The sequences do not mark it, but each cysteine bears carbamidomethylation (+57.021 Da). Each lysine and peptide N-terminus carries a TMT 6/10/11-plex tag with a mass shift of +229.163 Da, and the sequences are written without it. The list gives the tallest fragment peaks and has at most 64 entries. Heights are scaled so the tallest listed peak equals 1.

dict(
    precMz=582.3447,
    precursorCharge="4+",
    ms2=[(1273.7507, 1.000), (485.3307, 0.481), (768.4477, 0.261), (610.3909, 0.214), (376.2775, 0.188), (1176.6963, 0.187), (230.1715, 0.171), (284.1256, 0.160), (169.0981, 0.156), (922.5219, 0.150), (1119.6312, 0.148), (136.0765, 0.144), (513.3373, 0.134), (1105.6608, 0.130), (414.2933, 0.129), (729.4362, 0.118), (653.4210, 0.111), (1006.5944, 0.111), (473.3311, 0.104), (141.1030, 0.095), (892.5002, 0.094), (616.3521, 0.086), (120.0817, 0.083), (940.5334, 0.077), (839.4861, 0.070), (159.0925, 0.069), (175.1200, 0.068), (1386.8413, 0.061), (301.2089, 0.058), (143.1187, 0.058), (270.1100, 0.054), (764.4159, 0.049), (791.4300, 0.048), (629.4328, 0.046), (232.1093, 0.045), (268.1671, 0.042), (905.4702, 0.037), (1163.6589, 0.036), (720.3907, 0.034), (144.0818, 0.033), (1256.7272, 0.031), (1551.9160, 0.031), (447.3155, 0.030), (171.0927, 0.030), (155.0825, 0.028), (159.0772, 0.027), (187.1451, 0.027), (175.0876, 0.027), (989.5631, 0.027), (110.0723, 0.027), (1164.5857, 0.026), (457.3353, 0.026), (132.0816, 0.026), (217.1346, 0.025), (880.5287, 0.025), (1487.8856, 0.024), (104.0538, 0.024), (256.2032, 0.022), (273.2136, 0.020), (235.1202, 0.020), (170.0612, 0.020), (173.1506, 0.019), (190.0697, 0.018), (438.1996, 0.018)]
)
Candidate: ALAPADATLPAVTFERPK 99%
Mods: only the fixed ones; Elemental formula: C101[13C]8H178N24[15N]2O29; Theoretical neutral mass: 2325.3462 Da; Precursor mass error: +1.5 ppm; Matched intensity: 67%; Backbone bonds with an ion: 14 of 17; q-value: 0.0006; From protein: Arginine--tRNA ligase (argS, Q0KFB0); Residues: 19-36; Measured neutral mass: 2325.350 Da
Assigned peaks:
* 1273.7507 = y9
* 485.3307 = b3
* 768.4477 = b6
* 376.2775 = y1
* 1176.6963 = y8
* 230.1715 = tag ion
* 284.1256 = PAD internal
* 169.0981 = AP internal
* 922.5219 = b8-H2O
* 1105.6608 = y7
* 414.2933 = b2
* 653.4210 = b5
* 1006.5944 = y6
* 473.3311 = y2
* 141.1030 = AP-CO internal
* 120.0817 = Imm-F
* 940.5334 = b8
* 839.4861 = b7
* 1386.8413 = y10
* 301.2089 = b1
* 629.4328 = y3
* 268.1671 = PAV internal
* 1256.7272 = y9-NH3
* 989.5631 = y6-NH3
* 457.3353 = a3
* 1487.8856 = y11
* 273.2136 = a1

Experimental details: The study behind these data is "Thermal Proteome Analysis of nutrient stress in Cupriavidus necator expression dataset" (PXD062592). organism=Cupriavidus necator H16. The study examines how Cupriavidus necator H16 responds to nitrogen limitation, which induces PHA bioplastic production. Cells were grown 48 h in minimal gluconate medium with full or limited ammonium. They were compared by expression proteomics and by TMT-labelled thermal proteome profiling of intact cells across a heat gradient. Experimental condition: strain: H16; material: cells. Enzymatic digestion was performed using trypsin. Acquisition instrument: Q Exactive. Peaks come from MaxQuant's processed lists, in which most multiply charged fragments are given as 1+.